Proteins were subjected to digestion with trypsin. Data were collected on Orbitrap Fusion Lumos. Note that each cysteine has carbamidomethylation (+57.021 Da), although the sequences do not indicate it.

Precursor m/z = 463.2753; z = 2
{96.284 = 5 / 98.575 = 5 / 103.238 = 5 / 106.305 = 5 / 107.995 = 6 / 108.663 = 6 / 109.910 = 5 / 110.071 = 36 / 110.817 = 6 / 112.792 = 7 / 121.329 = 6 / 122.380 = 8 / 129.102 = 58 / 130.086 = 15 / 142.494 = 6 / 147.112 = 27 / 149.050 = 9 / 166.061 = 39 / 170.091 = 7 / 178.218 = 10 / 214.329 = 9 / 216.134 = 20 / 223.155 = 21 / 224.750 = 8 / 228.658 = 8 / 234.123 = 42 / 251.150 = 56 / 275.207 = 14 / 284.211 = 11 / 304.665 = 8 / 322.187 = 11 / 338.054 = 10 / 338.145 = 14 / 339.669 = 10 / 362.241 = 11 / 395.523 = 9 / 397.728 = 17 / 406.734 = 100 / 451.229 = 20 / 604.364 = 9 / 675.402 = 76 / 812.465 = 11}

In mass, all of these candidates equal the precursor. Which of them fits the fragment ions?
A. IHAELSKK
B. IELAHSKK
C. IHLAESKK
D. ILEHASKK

A
Matched b and y ions stand at 10 for A, 5 for B, 7 for C and 5 for D.

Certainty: high
Annotated peaks: 147.112 -> y1 +K | 275.207 -> y2 +K | 362.241 -> y3 +S | 604.364 -> y5 +EL | 675.402 -> y6 +A | 812.465 -> y7 +H | 406.734 -> y7^2+ | 251.150 -> b2 +IH | 322.187 -> b3 +A | 451.229 -> b4 +E | 129.102 -> y1-18 | 130.086 -> y1-17 | 397.728 -> y7-18^2+ | 223.155 -> a2 | 216.134 -> int(SK) | 338.145 -> int(HAE) | 110.071 -> Imm-H